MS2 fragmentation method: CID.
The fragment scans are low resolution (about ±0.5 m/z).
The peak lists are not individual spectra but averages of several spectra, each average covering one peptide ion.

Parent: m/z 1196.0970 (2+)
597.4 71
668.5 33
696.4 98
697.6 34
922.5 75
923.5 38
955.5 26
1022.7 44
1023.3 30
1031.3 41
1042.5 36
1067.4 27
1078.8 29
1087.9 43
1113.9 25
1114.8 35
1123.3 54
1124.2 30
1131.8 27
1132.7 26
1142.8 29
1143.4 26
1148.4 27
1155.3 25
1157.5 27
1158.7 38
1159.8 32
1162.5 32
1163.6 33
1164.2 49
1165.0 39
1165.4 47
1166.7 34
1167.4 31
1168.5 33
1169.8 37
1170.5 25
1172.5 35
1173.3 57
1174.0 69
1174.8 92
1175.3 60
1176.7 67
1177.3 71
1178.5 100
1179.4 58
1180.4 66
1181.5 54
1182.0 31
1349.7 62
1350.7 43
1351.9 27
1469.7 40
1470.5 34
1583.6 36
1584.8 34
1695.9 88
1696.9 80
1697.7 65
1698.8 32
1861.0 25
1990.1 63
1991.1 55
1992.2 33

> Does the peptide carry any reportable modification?
No, none.

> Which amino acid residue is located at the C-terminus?
Lysine, written K.

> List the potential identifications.
LRPTEVPETYYSFNYEALAK (99%)

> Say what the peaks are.
955.5 y8 | 1042.5 y9 | 1469.7 y12 | 1695.9 y14 | 597.4 b5 | 696.4 b6 | 922.5 b8 | 1349.7 b11 | 1861.0 b15 | 697.6 b6 isotope | 923.5 b8 isotope | 1350.7 b11 isotope | 1470.5 y12 isotope | 1696.9 y14 isotope

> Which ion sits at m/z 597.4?
m/z 597.4 is assigned as b5, that is, the first 5 residues (LRPTE), charge 1+.